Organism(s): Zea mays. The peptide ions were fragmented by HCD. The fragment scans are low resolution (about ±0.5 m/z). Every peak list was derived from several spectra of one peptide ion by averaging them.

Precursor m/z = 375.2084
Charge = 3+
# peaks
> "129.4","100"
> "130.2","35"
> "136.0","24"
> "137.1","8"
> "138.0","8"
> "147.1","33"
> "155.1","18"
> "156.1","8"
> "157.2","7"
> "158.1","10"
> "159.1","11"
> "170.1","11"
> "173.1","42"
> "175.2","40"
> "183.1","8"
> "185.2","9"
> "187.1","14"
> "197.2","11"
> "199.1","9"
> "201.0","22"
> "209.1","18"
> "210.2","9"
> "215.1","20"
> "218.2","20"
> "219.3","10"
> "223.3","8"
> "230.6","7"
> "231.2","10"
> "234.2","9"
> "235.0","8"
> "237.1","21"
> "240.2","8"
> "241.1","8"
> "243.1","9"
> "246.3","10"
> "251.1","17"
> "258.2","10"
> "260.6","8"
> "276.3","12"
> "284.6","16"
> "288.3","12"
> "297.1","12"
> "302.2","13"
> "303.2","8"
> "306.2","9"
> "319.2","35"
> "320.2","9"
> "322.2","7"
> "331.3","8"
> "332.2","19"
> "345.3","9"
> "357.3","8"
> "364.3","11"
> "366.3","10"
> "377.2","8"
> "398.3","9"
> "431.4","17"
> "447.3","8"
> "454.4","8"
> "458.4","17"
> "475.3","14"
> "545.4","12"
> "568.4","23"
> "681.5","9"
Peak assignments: 173.1 (a2+), 147.1 (y1+), 568.4 (y5+), 201.0 (b2+), 332.2 (y3+), 431.4 (y4+), 284.6 (y5++), 302.2 (a3+), 681.5 (y6+)
Likeliest peptide: AEELIHVGQK
P(correct): 99%
Modified residues: none
Elemental formula: C49H82N14O16
Monoisotopic mass: 1122.6033 Da
Explained intensity: 20%
Protein: Eukaryotic translation initiation factor 3 subunit A (TIF3A1, Q9XHR2)
Protein positions: 14-23
Organism: Zea mays
Order not fixed by the main ion series: A1-E2, E3-L4, G8-Q9